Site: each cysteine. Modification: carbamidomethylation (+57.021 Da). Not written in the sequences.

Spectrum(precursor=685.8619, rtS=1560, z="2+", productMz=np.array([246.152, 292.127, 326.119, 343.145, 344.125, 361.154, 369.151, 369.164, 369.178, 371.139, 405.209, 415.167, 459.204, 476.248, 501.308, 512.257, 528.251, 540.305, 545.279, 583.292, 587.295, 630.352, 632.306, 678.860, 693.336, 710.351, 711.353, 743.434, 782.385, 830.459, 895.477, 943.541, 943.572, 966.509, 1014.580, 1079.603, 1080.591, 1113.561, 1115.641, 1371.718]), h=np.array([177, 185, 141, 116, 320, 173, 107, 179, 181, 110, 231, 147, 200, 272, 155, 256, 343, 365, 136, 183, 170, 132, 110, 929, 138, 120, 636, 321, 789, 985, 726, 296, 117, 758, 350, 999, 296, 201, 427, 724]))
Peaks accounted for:
246.152,y2
512.257,y4
583.292,y5
711.353,y6
782.385,y7
895.477,y8
966.509,y9
1079.603,y10
540.305,y10²⁺
292.127,b2
405.209,b3
476.248,b4
693.336,y6-H2O
Best hit: YQLALAQAHEAR, 0.99
Mods: none
Elemental formula: C60H95N19O18
Calculated mass: 1369.7102 Da
Precursor error: -0.7 ppm
Intensity explained: 43%
Bonds covered: 8 of 11
Taxon: Caulobacter vibrioides
Measured neutral mass: 1369.709 Da
Residues the ladder does not order: Y1-Q2, H9-E10, A11-R12

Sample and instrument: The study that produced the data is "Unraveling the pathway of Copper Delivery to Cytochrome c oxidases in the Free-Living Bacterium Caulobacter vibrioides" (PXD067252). organism=Caulobacter vibrioides NA1000. Sample conditions: strain: NA1000; material: whole cells. The proteins underwent trypsin digestion. Instrument | timsTOF Pro.